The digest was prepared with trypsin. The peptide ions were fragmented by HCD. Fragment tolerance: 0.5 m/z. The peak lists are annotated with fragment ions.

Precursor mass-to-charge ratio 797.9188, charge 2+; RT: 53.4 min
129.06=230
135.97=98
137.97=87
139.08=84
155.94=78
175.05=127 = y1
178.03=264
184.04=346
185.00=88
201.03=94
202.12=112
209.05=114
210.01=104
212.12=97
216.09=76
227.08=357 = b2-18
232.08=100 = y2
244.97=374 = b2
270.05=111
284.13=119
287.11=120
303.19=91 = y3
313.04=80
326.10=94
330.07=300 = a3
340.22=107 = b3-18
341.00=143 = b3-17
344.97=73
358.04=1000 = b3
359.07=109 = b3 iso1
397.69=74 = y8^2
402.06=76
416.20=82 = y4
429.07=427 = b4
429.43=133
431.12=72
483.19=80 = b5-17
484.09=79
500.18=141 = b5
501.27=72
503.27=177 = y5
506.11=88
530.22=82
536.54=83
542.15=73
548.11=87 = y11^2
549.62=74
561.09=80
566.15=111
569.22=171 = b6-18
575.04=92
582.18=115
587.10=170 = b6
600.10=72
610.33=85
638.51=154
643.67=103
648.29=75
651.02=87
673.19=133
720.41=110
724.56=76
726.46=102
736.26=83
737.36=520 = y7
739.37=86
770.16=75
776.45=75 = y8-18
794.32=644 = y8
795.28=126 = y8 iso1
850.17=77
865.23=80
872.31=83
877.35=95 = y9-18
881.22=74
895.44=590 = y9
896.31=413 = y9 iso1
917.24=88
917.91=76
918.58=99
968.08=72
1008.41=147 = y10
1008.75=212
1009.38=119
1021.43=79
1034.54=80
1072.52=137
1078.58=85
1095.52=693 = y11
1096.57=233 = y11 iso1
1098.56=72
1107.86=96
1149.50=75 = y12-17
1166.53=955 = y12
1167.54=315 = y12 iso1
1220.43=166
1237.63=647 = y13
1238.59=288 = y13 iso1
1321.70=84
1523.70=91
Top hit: [+43.0058]-SNLAASLTGPHSIAGR (0.85)
Mass error: +0.5 ppm | Bond coverage: 13 of 15 | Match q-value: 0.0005 | Measured neutral mass: 1593.823 Da | Order not shown by the fragments: S1-N2, P10-H11